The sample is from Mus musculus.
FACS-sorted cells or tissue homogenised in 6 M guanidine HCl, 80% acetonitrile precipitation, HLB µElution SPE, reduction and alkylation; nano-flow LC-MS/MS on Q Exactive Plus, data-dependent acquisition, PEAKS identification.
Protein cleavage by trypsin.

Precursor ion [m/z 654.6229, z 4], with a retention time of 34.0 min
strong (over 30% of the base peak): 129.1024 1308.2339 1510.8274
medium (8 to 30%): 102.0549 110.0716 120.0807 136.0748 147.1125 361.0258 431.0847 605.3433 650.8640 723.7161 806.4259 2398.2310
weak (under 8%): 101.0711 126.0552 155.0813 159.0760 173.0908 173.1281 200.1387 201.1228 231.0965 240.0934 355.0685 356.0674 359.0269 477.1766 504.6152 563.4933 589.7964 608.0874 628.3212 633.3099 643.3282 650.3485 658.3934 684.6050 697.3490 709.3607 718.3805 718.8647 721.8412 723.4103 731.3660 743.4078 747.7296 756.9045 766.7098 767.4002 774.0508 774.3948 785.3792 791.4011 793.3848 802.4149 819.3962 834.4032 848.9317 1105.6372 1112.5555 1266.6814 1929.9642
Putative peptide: KAHLGTALKANPFGGASHAKGIVLEK
Posterior probability: 60%
Observed mass: 2614.462 Da
Peak annotations: 1308.23 (precursor++); 129.10 (y1-H2O+); 1510.83 (y15+); 605.34 (y12++); 120.08 (imm. F); 110.07 (imm. H); 147.11 (y1+); 102.05 (imm. E); 1105.64 (b11+); 723.41 (b15-H2O++); 200.14 (b2+)